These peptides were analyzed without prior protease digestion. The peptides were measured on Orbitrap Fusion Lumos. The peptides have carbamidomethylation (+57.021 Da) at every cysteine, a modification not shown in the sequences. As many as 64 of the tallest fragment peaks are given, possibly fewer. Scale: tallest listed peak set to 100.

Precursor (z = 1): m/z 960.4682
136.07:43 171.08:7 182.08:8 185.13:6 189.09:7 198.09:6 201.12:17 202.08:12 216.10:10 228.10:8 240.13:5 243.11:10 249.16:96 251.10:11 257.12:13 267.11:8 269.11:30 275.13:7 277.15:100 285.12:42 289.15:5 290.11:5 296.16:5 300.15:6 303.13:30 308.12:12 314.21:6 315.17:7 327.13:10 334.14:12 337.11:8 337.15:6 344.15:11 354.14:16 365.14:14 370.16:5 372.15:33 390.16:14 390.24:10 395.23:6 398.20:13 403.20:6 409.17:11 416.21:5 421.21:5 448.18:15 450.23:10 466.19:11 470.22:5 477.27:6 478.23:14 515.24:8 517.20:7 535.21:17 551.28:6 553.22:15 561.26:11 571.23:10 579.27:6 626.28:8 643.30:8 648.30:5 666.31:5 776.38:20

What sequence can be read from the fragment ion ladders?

The 1+ precursor ion, m/z 960.4682, has neutral mass 959.461 Da.

y ladder, read from the C-terminal end, beginning with water plus a proton (19.018):
y1 182.08: +163.06 = Y
y2 269.11: +87.03 = S
y3 370.16: +101.05 = T
y ion 571.23: +201.07 = possibly N + S (order not shown)
Taking the last y ion from MH+ leaves 389.24 = an unassigned stretch

Reading the b ions from the N-terminus, with a proton (1.007) as the start:
b2 277.15: +276.14 = possibly L/I + Y (order not shown)
b3 390.24: +113.09 = L/I
b4 477.27: +87.03 = S

Given the precursor mass, the b ion at 477.27 and the y ion at 370.16 break bonds that are 114.05 apart: tentatively N, or G + G

What the steps support is (276.14 Da)LS(114.05 Da)TSY; they leave the rest open. Each L may be isoleucine.

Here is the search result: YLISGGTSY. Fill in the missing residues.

The gap of 276.14 is YL, calculated 276.147.
The gap of 114.05 is GG, calculated 114.043.
Total: 959.460 Da calculated, 959.461 Da from the precursor.

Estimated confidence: high, 99%
Ions assigned: immonium Y (136.07) | y_1 (182.08) | int(GGT-H2O) (198.09) | int(SGG) (202.08) | int(GGT) (216.10) | a_2 (249.16) | y_2-H2O (251.10) | y_2 (269.11) | b_2 (277.15) | int(SGGT) (303.13) | int(LIS) (314.21) | int(ISGG) (315.17) | y_3 (370.16) | b_3 (390.24) | y_4-H2O (409.17) | y_5-H2O (466.19) | b_4 (477.27) | y_6-H2O (553.22) | y_6 (571.23) | y_7-H2O (666.31)